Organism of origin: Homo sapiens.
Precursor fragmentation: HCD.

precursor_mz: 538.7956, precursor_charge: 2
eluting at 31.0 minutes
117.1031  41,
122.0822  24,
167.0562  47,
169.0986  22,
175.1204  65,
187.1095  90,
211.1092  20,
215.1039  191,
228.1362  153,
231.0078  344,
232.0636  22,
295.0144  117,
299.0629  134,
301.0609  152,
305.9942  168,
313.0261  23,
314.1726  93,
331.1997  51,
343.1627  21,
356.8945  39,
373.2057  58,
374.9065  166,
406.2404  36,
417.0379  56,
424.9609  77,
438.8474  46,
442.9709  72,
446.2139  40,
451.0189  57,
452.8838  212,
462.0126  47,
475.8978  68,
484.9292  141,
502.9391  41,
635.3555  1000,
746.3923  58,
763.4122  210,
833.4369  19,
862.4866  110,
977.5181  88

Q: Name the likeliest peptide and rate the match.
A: {"VDVQPTYVR": "99%"}

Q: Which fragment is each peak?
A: 175.1204 y1, 635.3555 y5, 763.4122 y6, 862.4866 y7, 977.5181 y8, 215.1039 b2, 314.1726 b3, 746.3923 y6-NH3, 373.2057 y6-H2O++, 187.1095 a2, 228.1362 internal VQ, 343.1627 internal DVQ